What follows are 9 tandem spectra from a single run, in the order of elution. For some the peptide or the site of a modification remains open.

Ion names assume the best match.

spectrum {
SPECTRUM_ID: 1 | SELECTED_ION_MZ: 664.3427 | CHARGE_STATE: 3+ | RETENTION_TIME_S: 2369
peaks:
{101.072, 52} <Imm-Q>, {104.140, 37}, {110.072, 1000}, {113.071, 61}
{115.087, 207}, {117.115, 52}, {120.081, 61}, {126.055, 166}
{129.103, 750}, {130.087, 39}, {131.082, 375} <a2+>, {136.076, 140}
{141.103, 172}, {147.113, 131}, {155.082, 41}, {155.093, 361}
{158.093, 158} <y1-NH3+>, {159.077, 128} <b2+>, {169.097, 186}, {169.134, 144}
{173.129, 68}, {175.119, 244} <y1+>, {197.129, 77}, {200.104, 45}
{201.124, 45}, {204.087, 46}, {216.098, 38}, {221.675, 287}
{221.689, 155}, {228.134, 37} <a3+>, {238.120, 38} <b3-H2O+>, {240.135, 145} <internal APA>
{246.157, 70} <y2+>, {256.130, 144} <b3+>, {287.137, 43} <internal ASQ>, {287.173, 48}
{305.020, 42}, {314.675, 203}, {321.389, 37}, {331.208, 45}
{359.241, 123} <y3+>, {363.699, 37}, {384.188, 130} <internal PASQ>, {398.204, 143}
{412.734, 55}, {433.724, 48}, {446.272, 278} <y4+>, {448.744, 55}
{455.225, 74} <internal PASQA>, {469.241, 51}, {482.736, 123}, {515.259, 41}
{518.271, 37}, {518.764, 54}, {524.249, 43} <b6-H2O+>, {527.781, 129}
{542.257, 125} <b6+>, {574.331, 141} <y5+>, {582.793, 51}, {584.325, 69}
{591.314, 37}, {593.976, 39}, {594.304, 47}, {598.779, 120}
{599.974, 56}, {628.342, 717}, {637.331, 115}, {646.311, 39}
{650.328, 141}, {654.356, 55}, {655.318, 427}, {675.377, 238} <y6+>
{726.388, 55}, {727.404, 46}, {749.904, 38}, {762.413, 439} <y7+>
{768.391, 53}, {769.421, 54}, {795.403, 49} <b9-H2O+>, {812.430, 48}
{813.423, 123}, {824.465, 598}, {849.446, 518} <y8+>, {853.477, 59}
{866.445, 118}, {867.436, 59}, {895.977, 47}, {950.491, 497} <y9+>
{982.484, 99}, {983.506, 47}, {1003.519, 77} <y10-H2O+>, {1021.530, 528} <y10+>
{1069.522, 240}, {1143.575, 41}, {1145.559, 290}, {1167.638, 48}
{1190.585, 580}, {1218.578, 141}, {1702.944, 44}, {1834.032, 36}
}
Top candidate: SAPASQASLR[Deamidated]ATSSTQSLAR
Reliability: secure
Formula: C80H139N27O32; Mass error: -0.8 ppm; Cleavages seen: 13 of 19; Taxon: Homo sapiens

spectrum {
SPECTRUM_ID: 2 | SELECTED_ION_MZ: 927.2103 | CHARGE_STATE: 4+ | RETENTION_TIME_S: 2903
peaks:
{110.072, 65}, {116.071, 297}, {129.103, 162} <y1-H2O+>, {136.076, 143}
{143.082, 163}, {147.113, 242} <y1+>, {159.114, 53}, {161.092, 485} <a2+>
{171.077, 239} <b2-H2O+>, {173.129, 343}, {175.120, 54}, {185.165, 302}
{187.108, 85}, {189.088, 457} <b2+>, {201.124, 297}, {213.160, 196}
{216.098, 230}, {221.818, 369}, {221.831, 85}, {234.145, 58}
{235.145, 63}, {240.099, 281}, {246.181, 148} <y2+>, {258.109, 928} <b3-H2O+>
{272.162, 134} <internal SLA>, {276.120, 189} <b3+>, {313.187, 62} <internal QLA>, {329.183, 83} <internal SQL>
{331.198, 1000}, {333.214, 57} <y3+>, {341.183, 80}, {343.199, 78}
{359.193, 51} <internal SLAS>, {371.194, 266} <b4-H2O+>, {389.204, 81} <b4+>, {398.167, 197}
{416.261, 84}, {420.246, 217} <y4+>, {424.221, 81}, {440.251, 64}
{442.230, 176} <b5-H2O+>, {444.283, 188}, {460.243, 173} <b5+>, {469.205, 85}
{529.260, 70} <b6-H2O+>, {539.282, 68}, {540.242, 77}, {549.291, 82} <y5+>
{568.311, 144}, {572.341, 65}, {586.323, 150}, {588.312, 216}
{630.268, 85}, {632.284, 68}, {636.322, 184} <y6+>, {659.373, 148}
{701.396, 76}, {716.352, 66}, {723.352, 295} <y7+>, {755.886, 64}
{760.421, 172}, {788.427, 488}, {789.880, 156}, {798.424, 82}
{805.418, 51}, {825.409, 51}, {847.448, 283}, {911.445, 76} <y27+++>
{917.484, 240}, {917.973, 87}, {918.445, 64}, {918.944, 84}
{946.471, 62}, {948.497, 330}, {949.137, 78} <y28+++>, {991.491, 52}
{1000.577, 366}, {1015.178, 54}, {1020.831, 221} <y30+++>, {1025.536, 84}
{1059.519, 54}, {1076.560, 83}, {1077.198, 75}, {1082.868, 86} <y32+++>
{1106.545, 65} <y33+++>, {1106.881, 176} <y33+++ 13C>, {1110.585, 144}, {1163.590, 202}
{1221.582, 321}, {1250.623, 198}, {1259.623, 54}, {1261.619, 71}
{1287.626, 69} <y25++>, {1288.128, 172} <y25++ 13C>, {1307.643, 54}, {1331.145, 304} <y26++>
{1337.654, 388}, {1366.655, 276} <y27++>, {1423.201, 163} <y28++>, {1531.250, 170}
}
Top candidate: STSLASVSQLASKSSSQTSTSQ[Deamidated]LPSKSTSQSSESSVK
Reliability: uncertain
Also possible: STSLASVSQLASKSSSQTSTSQLPSKSTSQ[Deamidated]SSESSVK (outside chance); STSLASVSQLASKSSSQ[Deamidated]TSTSQLPSKSTSQSSESSVK (outside chance)
Taxon: Homo sapiens

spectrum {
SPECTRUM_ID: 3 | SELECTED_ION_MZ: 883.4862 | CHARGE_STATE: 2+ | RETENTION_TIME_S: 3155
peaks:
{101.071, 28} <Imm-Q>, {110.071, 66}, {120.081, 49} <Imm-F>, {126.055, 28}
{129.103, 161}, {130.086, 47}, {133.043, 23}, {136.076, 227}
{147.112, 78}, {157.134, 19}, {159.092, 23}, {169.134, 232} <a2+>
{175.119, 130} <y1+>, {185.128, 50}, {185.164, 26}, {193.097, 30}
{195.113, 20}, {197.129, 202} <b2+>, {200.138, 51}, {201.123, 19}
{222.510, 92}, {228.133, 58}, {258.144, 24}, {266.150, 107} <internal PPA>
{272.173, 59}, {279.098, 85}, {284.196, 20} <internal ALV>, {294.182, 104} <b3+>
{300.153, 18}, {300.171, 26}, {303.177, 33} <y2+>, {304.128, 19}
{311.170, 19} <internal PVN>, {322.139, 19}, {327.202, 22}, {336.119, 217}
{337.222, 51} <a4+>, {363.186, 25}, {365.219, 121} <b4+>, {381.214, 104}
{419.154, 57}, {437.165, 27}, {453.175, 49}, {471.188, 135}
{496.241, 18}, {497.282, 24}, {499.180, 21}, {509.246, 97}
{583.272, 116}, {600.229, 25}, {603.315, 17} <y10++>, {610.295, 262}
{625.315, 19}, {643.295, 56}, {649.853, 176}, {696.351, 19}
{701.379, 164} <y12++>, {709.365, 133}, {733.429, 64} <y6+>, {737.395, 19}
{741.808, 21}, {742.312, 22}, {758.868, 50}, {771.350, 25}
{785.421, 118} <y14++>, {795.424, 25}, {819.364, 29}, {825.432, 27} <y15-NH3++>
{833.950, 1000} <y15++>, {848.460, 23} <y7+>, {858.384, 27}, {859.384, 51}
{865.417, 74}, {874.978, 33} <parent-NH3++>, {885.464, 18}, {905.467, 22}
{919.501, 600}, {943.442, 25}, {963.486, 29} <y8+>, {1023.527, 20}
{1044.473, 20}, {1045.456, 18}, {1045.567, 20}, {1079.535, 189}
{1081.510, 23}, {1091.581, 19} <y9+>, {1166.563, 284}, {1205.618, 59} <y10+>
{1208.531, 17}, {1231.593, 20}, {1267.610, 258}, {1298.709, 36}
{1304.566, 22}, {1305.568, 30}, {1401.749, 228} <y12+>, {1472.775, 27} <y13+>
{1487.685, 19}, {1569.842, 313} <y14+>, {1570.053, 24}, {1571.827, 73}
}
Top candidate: VPPAPVNKDDFALVQR
Reliability: secure
Formula: C80H128N22O23; Mass error: +3.2 ppm; Cleavages seen: 11 of 15; Taxon: Homo sapiens

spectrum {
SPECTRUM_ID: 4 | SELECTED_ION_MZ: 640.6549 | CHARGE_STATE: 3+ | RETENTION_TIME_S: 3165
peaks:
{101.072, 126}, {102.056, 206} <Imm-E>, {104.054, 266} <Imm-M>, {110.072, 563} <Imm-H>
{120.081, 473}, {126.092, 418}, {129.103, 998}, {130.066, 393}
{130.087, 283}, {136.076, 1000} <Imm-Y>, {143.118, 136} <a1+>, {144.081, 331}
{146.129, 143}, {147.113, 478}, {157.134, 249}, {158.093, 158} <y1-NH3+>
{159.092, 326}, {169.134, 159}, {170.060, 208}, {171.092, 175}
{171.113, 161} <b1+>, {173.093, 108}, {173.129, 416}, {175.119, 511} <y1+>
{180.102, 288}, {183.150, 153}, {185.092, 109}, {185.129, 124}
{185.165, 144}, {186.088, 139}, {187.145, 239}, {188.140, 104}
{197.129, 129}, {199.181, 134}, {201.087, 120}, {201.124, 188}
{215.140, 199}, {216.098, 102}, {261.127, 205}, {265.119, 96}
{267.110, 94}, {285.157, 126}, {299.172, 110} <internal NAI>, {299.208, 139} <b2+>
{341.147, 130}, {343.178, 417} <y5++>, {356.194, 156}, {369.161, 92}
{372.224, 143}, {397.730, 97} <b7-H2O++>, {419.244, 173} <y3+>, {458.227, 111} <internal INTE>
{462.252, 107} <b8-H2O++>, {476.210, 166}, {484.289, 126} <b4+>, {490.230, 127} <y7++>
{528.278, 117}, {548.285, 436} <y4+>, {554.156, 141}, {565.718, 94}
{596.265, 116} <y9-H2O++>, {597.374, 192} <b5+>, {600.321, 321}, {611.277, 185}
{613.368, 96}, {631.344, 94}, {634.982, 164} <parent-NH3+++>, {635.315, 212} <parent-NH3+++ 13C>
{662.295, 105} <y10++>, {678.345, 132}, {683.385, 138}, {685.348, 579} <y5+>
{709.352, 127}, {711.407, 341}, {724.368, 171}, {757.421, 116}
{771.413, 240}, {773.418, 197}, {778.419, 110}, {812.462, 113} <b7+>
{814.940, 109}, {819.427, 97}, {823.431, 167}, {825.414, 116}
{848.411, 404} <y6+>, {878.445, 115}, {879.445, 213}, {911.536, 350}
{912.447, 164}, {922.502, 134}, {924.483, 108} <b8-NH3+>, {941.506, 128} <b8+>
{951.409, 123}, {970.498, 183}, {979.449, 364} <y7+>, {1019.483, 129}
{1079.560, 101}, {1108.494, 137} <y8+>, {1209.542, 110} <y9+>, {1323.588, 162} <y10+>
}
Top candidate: [Acetyl]-KKNAINTEMYHEIMR
Reliability: probable
Also possible: KK[Acetyl]NAINTEMYHEIMR (outside chance)
Formula: C82H134N24O25S2; Mass error: +1.8 ppm; Cleavages seen: 12 of 14; Taxon: Homo sapiens

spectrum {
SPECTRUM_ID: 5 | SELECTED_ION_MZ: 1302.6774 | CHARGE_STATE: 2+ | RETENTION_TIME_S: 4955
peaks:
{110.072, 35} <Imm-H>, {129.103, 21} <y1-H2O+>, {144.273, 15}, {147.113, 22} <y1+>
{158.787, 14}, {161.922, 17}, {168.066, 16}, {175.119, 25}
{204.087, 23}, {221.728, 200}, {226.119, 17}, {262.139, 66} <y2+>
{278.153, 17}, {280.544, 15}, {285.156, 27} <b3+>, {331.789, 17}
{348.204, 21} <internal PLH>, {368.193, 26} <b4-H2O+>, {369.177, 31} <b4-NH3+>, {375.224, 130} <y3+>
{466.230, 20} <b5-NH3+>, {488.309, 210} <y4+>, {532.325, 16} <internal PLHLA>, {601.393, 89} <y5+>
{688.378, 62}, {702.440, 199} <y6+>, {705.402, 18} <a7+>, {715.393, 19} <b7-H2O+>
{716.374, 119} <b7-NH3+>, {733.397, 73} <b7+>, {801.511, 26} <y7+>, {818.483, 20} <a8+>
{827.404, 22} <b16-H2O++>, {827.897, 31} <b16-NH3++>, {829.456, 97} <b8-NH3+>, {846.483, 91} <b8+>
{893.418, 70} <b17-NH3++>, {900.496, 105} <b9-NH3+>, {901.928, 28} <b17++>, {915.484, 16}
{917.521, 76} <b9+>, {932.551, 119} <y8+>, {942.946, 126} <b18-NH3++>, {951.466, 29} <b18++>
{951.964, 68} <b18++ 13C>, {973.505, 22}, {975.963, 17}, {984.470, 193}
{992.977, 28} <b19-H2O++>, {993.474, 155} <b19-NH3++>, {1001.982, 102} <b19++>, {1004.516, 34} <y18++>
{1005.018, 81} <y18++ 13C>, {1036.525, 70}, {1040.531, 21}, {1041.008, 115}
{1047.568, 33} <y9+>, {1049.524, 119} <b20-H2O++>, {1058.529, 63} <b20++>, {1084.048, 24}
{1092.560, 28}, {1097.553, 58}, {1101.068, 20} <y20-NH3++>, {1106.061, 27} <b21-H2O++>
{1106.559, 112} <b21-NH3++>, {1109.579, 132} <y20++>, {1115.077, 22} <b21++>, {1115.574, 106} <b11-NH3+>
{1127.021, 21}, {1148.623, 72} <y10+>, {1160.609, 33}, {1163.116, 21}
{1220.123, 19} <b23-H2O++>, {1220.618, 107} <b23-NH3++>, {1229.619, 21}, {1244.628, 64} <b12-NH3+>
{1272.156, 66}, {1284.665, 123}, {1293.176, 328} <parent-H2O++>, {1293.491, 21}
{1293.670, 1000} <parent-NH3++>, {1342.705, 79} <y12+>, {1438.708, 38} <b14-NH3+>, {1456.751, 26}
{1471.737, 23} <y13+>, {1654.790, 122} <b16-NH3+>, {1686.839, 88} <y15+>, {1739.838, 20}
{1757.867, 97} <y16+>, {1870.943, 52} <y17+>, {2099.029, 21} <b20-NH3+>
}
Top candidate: QGVTPLHLASQEGHTDMVTLLLDK picked at isotope +1
Reliability: probable
Formula: C113H187N31O37S; Cleavages seen: 18 of 23; Taxon: Homo sapiens

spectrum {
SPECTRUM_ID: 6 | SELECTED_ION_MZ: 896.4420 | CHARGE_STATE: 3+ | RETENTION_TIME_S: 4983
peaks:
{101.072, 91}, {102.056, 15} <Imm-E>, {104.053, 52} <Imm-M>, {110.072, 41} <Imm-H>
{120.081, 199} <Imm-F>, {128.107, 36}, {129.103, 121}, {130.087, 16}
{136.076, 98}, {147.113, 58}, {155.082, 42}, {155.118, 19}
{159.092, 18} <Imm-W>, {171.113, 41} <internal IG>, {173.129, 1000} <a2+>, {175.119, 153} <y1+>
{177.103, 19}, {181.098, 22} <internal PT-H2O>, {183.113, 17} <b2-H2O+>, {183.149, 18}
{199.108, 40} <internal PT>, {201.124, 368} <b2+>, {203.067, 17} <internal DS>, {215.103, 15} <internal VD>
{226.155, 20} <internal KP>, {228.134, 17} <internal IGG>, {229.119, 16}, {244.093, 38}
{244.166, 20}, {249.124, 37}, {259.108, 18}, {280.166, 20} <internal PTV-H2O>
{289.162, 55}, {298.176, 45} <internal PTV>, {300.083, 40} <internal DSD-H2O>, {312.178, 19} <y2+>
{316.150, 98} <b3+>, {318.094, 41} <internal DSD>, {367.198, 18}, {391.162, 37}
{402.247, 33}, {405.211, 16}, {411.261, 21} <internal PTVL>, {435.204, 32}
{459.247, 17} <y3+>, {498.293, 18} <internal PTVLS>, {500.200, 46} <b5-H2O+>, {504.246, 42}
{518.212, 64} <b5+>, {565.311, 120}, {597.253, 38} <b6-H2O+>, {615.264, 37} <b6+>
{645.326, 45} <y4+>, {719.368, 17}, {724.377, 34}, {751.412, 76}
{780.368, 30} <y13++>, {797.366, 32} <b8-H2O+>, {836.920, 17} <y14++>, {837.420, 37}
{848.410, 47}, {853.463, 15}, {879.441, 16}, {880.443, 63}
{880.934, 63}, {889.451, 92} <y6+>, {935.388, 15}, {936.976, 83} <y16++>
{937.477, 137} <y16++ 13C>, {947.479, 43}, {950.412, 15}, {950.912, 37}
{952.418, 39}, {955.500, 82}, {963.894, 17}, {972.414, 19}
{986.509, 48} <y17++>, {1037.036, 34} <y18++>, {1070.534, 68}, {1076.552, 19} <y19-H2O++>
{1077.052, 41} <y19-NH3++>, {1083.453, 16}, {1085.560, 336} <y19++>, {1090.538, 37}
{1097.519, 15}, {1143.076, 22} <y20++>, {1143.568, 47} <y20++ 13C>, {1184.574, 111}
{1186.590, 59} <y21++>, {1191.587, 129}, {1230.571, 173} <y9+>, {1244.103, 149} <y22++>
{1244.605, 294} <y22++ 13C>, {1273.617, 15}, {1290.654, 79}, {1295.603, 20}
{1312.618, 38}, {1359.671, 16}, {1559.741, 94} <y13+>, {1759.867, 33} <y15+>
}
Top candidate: TVDSDPTVLSIGGSKPEDMLWFHR
Reliability: secure
Formula: C119H183N31O38S; Mass error: -0.7 ppm; Cleavages seen: 16 of 23; Taxon: Homo sapiens

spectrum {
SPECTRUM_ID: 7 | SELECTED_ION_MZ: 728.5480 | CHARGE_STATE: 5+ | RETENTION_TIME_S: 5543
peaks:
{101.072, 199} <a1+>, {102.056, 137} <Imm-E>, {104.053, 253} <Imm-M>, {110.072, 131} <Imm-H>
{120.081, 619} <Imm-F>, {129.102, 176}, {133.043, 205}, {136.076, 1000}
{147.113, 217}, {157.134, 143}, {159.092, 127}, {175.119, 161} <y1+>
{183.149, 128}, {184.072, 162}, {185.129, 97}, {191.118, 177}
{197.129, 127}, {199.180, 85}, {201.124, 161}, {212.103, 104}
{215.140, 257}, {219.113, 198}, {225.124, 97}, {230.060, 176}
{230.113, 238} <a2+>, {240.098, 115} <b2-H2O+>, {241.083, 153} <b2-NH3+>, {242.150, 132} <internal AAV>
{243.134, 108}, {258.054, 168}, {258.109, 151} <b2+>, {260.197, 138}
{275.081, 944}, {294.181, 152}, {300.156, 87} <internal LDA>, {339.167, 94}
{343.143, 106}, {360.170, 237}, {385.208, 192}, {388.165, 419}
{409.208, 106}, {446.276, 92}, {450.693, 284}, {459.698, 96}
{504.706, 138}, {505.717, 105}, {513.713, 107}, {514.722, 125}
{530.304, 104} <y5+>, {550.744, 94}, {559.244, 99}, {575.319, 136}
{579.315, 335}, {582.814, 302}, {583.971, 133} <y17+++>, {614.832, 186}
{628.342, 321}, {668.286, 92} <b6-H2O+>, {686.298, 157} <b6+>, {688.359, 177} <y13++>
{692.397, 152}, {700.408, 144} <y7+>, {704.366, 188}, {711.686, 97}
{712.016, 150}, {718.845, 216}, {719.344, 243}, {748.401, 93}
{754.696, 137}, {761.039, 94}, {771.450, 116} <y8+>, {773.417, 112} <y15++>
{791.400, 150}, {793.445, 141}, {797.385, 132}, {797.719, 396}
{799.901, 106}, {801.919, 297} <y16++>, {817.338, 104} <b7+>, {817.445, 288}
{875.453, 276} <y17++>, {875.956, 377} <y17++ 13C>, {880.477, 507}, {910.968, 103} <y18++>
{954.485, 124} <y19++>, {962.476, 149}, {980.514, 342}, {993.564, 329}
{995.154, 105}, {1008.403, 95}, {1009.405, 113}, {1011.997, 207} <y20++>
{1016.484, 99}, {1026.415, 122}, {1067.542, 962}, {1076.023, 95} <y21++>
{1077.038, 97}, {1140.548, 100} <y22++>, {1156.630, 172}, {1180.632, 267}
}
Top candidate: QEELDAMTQALQEQDSAFGAVHAQMHAAVGQLGR picked at isotope +1
Reliability: probable
Formula: C152H241N47O53S2; Cleavages seen: 16 of 33; Taxon: Homo sapiens

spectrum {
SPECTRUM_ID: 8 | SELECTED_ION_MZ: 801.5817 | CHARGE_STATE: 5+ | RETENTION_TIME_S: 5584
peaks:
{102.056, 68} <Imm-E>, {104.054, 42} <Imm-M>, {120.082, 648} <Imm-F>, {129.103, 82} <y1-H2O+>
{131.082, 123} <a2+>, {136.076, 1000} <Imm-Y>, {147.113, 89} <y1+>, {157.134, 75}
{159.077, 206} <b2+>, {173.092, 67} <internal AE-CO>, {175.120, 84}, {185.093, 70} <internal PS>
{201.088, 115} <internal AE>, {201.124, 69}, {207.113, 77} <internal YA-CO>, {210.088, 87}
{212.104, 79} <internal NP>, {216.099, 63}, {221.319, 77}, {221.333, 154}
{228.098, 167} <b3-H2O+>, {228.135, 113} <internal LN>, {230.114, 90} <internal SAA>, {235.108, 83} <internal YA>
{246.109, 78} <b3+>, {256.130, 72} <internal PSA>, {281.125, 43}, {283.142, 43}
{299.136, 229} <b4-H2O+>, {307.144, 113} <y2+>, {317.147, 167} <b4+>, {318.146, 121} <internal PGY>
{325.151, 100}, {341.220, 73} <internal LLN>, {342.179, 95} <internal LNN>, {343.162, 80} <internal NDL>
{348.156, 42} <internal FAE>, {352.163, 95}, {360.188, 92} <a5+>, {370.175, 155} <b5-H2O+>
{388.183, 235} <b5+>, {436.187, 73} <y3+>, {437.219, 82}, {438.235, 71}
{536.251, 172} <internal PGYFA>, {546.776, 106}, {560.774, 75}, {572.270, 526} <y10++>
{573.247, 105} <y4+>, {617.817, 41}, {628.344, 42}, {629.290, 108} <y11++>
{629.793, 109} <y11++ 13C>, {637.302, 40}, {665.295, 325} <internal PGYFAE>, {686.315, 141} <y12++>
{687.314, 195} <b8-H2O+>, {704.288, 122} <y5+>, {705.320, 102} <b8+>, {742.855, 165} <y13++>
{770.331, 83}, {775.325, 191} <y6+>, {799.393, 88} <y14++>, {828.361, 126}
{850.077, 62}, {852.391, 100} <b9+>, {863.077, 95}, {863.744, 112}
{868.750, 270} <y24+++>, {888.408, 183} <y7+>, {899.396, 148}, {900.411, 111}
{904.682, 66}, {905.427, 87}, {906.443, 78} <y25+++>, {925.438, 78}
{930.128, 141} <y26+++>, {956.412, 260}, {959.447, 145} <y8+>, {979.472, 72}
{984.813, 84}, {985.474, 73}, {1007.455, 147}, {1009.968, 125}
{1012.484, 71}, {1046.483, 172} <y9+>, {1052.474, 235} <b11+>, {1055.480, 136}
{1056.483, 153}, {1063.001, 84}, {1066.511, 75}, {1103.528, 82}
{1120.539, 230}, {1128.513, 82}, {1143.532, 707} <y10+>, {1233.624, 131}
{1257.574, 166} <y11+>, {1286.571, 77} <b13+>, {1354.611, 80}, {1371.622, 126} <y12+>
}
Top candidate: ASSAAPGYFAEYALGNDLHQDGGLLLNNPSALAMHEC[Carbamidomethyl]K picked at isotope +1
Reliability: probable
Formula: C174H264N48O57S2; Cleavages seen: 24 of 37; Taxon: Homo sapiens

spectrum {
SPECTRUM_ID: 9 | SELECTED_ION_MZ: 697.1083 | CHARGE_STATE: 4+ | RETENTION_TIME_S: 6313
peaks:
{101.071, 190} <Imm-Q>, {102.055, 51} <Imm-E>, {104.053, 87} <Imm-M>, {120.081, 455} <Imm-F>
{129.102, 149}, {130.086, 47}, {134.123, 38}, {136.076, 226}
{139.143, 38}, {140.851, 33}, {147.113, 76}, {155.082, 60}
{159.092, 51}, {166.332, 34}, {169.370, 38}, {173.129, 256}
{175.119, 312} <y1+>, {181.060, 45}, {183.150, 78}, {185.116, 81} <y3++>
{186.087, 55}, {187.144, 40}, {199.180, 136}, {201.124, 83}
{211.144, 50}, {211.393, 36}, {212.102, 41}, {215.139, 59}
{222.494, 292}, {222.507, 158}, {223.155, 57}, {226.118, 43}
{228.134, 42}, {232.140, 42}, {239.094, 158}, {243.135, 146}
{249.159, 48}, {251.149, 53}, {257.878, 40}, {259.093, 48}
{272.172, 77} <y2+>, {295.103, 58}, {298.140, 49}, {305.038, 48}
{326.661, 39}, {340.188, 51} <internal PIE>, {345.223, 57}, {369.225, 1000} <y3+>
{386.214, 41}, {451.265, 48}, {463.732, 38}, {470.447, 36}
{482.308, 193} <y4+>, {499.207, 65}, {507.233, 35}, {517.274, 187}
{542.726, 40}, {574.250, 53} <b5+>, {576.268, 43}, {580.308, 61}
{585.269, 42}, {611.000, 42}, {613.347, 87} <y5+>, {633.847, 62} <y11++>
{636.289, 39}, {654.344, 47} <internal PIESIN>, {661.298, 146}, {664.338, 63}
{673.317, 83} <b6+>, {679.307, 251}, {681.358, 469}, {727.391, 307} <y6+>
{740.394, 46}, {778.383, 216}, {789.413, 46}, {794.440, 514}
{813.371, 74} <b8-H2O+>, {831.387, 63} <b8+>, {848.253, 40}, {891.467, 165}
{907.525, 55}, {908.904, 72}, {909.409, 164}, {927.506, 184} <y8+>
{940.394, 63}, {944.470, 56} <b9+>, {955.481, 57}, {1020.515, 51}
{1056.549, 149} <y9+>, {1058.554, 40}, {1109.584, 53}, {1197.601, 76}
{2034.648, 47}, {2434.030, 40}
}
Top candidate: TTQQDVASLLEEFGPIESINMIPPR
Reliability: secure
Formula: C122H197N31O41S; Mass error: +1.3 ppm; Cleavages seen: 13 of 24; Taxon: Homo sapiens

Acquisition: The biological source of the sample is Homo sapiens. Sample conditions: material: kidney tissue; method: LC-MS/MS, Q Exactive HF. The proteins underwent trypsin digestion. Fragmentation was done with HCD.